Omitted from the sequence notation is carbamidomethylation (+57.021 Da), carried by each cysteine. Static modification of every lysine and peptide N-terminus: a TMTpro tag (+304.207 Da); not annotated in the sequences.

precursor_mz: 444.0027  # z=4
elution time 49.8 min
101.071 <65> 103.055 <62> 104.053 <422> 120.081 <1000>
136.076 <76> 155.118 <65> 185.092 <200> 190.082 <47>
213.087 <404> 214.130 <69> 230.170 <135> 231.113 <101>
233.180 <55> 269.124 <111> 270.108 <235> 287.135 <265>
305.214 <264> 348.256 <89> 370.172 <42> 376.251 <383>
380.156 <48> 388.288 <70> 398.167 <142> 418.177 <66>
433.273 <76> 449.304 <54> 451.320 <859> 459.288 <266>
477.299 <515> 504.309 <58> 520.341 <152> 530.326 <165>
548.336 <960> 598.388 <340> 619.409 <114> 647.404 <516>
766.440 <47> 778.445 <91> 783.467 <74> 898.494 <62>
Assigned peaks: 120.081 Imm-F | 548.336 b3 | 451.320 y1 | 647.404 b4 | 477.299 b2 | 104.053 Imm-M | 213.087 internal PD | 376.251 b1 | 598.388 y2 | 459.288 b2-H2O | 305.214 cleaved tag | 270.108 internal PDG | 185.092 internal PD-CO | 530.326 b3-H2O | 520.341 a3 | 398.167 internal PDGQ | 619.409 a4 | 778.445 b5 | 348.256 a1 | 783.467 y4 | 101.071 Imm-Q | 898.494 y5 | 449.304 a2 | 766.440 y4-NH3
Call: ATAVMPDGQFK (secure, 99%)
Formula: C67[13C]14H131N15[15N]4O22S; Theoretical neutral mass: 1771.9788 Da; Precursor error: +1.6 ppm; Matched intensity: 85%; Bonds covered: 9 of 10; From protein: Peroxiredoxin-1 (PRDX1, Q06830); Species: Homo sapiens; Neutral mass: 1771.982 Da; Order not shown by the fragments: G8-Q9

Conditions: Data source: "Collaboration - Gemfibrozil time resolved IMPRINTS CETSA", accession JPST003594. The specimen is from Homo sapiens. Sample conditions: strain: PC3; fraction: 12. Protein digestion was performed with trypsin. Instrument: Q Exactive; fragmentation: HCD.